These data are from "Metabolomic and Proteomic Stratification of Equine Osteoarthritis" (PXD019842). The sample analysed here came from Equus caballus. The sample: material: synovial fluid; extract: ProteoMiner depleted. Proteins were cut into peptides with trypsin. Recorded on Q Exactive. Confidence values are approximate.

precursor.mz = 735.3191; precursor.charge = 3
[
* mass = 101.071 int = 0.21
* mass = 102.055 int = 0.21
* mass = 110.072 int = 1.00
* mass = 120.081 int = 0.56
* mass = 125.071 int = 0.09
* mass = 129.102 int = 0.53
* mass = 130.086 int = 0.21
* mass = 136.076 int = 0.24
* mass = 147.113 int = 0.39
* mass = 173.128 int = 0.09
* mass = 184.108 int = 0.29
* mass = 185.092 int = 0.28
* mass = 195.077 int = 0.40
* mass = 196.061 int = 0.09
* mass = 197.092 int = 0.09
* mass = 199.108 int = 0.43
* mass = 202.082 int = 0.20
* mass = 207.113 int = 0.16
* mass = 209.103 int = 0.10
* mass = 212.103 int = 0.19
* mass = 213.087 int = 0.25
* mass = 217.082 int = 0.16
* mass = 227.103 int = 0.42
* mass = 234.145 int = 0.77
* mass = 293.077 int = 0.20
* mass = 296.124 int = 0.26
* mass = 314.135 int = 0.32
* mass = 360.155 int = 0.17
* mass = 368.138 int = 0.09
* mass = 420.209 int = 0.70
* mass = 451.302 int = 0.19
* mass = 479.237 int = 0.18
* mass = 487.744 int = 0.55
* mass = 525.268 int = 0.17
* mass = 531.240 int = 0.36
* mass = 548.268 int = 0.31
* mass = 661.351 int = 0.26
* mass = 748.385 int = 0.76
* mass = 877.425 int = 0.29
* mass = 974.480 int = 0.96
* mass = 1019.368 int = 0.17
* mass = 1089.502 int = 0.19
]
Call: NPDDSNHSFTDPESLQGESK 99%
PTMs: none | Formula: C90H134N26O39 | Theoretical neutral mass: 2202.9301 Da | Precursor mass error: +2.4 ppm | Intensity explained: 85% | Protein: Serpin family G member 1 (SERPING1, F7CZW9) | Taxon: Equus caballus | Observed mass: 2202.935 Da | Order not shown by the fragments: N1-P2, D3-T10, G17-E18
Matched peaks:
[
* mass = 101.071 int = 0.21 annotation = immonium Q
* mass = 102.055 int = 0.21 annotation = immonium E
* mass = 110.072 int = 1.00 annotation = immonium H
* mass = 120.081 int = 0.56 annotation = immonium F
* mass = 125.071 int = 0.09 annotation = n/a
* mass = 129.102 int = 0.53 annotation = y1-H2O
* mass = 130.086 int = 0.21 annotation = y1-NH3
* mass = 136.076 int = 0.24 annotation = n/a
* mass = 147.113 int = 0.39 annotation = y1
* mass = 173.128 int = 0.09 annotation = n/a
* mass = 184.108 int = 0.29 annotation = a2
* mass = 185.092 int = 0.28 annotation = int. PD-CO
* mass = 195.077 int = 0.40 annotation = b2-NH3
* mass = 196.061 int = 0.09 annotation = n/a
* mass = 197.092 int = 0.09 annotation = n/a
* mass = 199.108 int = 0.43 annotation = int. PE-CO
* mass = 202.082 int = 0.20 annotation = int. SN
* mass = 207.113 int = 0.16 annotation = n/a
* mass = 209.103 int = 0.10 annotation = n/a
* mass = 212.103 int = 0.19 annotation = b2
* mass = 213.087 int = 0.25 annotation = int. PD
* mass = 217.082 int = 0.16 annotation = int. TD
* mass = 227.103 int = 0.42 annotation = int. PE
* mass = 234.145 int = 0.77 annotation = y2
* mass = 293.077 int = 0.20 annotation = n/a
* mass = 296.124 int = 0.26 annotation = int. TDP-H2O
* mass = 314.135 int = 0.32 annotation = int. TDP
* mass = 360.155 int = 0.17 annotation = n/a
* mass = 368.138 int = 0.09 annotation = n/a
* mass = 420.209 int = 0.70 annotation = y4
* mass = 451.302 int = 0.19 annotation = n/a
* mass = 479.237 int = 0.18 annotation = n/a
* mass = 487.744 int = 0.55 annotation = y9²⁺
* mass = 525.268 int = 0.17 annotation = n/a
* mass = 531.240 int = 0.36 annotation = y5-NH3
* mass = 548.268 int = 0.31 annotation = y5
* mass = 661.351 int = 0.26 annotation = y6
* mass = 748.385 int = 0.76 annotation = y7
* mass = 877.425 int = 0.29 annotation = y8
* mass = 974.480 int = 0.96 annotation = y9
* mass = 1019.368 int = 0.17 annotation = n/a
* mass = 1089.502 int = 0.19 annotation = y10
]